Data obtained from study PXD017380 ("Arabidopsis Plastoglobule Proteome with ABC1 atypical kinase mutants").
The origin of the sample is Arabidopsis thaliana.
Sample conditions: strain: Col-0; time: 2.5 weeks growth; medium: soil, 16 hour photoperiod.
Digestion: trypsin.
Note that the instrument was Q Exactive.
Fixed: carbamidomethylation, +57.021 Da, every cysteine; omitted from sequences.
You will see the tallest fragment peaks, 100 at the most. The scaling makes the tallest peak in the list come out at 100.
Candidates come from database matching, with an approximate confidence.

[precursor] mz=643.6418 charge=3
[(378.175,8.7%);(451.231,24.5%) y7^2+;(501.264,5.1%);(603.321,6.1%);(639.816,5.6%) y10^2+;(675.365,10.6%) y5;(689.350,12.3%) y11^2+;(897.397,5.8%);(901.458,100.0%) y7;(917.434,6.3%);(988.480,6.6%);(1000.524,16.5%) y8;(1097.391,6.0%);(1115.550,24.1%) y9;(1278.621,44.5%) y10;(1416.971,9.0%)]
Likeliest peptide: TSAEYVYDVPEGWKER
Est. probability: 90%
Close rivals: none found
Calculated mass: 1927.8952 Da
Backbone bonds with an ion: 6 of 15
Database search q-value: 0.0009
Order taken from the database: T1-Y5, P10-E11, G12-R16